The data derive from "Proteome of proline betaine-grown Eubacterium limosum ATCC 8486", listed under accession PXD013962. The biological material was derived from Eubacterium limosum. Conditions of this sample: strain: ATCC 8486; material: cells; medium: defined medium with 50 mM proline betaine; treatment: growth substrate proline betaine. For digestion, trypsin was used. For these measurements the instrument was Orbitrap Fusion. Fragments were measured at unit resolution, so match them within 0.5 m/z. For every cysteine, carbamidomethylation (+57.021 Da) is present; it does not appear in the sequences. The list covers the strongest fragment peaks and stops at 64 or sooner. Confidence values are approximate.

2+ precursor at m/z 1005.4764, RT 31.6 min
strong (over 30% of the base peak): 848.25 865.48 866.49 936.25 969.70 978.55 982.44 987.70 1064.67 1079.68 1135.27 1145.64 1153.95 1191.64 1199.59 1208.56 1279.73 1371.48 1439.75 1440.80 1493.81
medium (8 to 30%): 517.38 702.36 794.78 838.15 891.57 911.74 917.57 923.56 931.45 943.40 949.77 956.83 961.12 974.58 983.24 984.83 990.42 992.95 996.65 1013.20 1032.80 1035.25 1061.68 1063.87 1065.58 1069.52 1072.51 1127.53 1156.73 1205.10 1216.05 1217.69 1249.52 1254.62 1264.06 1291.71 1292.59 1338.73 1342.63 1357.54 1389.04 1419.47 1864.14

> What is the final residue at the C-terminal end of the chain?
K, lysine.

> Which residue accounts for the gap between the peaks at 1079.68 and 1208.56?
That is a gap of 128.88, so it matches glutamate (E) (residue mass 129.04).

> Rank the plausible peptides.
* LDVDQCAETIYNAGVDVK (0.99)

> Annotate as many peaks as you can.
y(5) (517.38), y(7) (702.36), y(8) (865.48), y(9) (978.55), y(10) (1079.68), y(11) (1208.56), y(12) (1279.73), y(13) (1439.75), y(16)^2+ (891.57), b(8) (931.45), b(10) (1145.64), b(13) (1493.81), b(17) (1864.14), y(10)-H2O (1061.68), b(10)-H2O (1127.53), b(11)-NH3 (1291.71), parent-H2O^2+ (996.65), y(8) isotope (866.49), b(11)-NH3 isotope (1292.59), y(13) isotope (1440.80)

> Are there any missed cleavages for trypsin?
Zero missed sites.

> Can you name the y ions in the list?
y5, y7, y8, y9, y10, y11, y12, y13 and y16.